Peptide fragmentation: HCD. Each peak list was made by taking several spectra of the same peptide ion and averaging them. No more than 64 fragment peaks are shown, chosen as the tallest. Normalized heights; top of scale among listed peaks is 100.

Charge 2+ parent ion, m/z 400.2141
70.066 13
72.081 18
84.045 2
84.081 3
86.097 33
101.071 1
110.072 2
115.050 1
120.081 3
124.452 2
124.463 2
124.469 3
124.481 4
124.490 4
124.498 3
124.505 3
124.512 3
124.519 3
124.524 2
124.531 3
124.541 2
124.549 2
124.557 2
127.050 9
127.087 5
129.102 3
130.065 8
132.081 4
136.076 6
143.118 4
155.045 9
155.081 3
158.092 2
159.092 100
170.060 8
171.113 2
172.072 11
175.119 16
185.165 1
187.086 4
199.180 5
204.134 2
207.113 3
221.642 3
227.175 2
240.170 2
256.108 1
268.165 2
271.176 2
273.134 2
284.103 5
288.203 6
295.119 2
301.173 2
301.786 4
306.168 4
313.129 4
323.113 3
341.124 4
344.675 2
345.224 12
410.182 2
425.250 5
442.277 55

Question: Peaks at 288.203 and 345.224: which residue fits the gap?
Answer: The interval measures 57.021 and matches glycine (G), residue mass 57.021.

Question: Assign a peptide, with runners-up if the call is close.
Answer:
- GNWPGLR	99%

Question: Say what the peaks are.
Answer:
y1	175.119
y2	288.203
y3	345.224
y4	442.277
y4^2+	221.642
b2	172.072
y1-17	158.092
y2-17	271.176
y4-17	425.250
y5-17^2+	306.168
b2-17	155.045
b3-17	341.124
PG-28 internal	127.087
GL-28 internal	143.118
PG internal	155.081
GL internal	171.113
PGL internal	268.165
imm. P	70.066
imm. L/I	86.097
imm. W	159.092

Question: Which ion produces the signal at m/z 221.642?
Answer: The ion y4^2+ accounts for m/z 221.642: the last 4 residues (PGLR), charge 2+.

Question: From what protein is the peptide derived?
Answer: Glycine cleavage system transcriptional activator (gcvA, P0A9F6), residues 150 to 156.

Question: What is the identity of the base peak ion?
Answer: m/z 159.092 = imm. W; the immonium ion of tryptophan.